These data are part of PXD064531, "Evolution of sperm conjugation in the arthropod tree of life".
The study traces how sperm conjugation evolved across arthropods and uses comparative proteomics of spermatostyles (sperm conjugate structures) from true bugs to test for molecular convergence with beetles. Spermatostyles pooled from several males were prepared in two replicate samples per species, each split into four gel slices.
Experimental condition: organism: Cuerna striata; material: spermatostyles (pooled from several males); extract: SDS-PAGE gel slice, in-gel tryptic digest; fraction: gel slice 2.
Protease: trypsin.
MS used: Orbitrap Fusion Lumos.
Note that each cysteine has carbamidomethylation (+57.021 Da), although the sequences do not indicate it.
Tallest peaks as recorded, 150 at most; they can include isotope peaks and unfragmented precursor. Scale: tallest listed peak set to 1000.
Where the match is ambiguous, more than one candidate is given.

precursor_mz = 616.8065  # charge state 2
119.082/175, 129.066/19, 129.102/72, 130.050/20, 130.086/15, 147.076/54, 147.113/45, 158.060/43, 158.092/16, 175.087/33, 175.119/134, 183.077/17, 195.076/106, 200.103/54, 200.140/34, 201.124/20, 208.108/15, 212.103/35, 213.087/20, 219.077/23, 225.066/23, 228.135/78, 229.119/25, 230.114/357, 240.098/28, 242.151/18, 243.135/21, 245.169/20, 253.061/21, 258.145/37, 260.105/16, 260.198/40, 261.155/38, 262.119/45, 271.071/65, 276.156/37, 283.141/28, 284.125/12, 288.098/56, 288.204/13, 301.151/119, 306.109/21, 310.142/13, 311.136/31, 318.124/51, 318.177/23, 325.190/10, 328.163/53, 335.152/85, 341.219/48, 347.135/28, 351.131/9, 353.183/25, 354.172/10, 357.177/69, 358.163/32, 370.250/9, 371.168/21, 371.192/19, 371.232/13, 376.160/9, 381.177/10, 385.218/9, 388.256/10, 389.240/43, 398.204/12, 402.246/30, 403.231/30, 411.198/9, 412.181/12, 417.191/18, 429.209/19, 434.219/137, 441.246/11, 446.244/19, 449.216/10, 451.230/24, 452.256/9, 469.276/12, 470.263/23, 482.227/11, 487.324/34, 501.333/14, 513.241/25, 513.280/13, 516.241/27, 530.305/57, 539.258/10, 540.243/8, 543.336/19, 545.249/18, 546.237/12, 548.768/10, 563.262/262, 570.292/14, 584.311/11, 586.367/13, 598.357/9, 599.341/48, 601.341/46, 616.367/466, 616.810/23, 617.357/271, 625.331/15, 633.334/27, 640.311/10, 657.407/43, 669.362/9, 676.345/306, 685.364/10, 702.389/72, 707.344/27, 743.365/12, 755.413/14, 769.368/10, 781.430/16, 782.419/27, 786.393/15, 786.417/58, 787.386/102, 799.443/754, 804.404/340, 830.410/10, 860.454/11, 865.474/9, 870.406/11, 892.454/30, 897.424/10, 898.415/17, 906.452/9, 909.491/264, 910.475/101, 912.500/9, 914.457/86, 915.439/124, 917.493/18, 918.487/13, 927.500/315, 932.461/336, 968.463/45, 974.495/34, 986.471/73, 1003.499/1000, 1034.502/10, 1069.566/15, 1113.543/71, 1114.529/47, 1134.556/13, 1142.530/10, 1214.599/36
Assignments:
- y1 +R, 175.119
- y2 +C, 335.152
- y3 +V, 434.219
- y4 +E, 563.262
- y5 +I, 676.345
- y6 +Q, 804.404
- y7 +Q, 932.461
- y8 +A, 1003.499
- b2 +TQ, 230.114
- b3 +A, 301.151
- b4 +Q, 429.209
- y1-NH3, 158.092
- y2-NH3, 318.124
- y3-NH3, 417.191
- y4-H2O, 545.249
- y4-NH3, 546.237
- y6-H2O, 786.393
- y7-H2O, 914.457
- y7-NH3, 915.439
- y8-NH3, 986.471
- y9-H2O, 1113.543
- y9-NH3, 1114.529
- b2-H2O, 212.103
- b2-NH3, 213.087
- b3-H2O, 283.141
- b3-NH3, 284.125
- b4-H2O, 411.198
- b4-NH3, 412.181
- b5-H2O, 539.258
- b5-NH3, 540.243
- prec(2+), 616.810
- internal QA, 200.103
- internal EV-CO, 201.124
- internal EV, 229.119
- internal QI, 242.151
- internal IE, 243.135
- internal VC, 260.105
- internal QAQ, 328.163
- internal QIE-H2O, 353.183
- internal QIE, 371.192
- internal AQQI, 441.246
- internal QIEV, 470.263
Candidates:
  TQAQQIEVCR, very high, 99%
Modified residues: only the fixed ones; Chemical formula: C49H85N17O18S; Bonds covered: 8 of 9; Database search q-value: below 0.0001; Protein match: Malic enzyme N-terminal domain-containing protein (g.38904, A0A1B6H4G2); Order taken from the database: T1-Q2